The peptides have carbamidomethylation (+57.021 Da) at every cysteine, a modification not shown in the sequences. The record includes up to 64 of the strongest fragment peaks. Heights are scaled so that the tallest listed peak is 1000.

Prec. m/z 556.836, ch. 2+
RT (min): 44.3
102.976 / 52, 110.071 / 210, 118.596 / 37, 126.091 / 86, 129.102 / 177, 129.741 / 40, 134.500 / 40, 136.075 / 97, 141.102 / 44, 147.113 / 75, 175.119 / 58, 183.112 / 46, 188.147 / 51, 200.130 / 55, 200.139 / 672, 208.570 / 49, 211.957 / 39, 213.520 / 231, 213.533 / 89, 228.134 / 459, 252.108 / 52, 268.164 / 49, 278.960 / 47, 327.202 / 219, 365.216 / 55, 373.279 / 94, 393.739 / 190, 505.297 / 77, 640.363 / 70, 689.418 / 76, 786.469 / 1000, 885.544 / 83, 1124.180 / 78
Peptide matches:
  NIVPALTSK(+42.01)K, probability 0.99
Modifications: acetylation on K9 | Monoisotopic mass: 1111.6601 Da | Matched intensity: 69% | Cleavages seen: 5 of 9 | Precursor neutral mass: 1111.657 Da | Residues whose order the peaks leave open: N1-I2, A5-L6, T7-K9
Peak identities:
126.091 immonium K(ac)-NH3
129.102 y(1)-H2O+
147.113 y(1)+
200.139 a(2)+
228.134 b(2)+
268.164 int(VPA)
327.202 b(3)+
393.739 y(7)++
505.297 y(4)+
640.363 int(PALTSK(+42.01))
689.418 y(6)+
786.469 y(7)+
885.544 y(8)+

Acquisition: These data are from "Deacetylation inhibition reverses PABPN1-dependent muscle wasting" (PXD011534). Source organism: Mus musculus. The study asks how reduced PABPN1 levels cause muscle wasting by comparing proteome and acetylome of mouse muscles expressing shRNA against PABPN1 with control muscles. Acetylated peptides were enriched with anti-acetyl-lysine beads and analysed alongside total proteomes. Conditions of this sample: genotype: PABPN1 knockdown (shRNA); extract: acetyl-lysine peptide enrichment. Proteolysis: trypsin. Instrument | Q Exactive.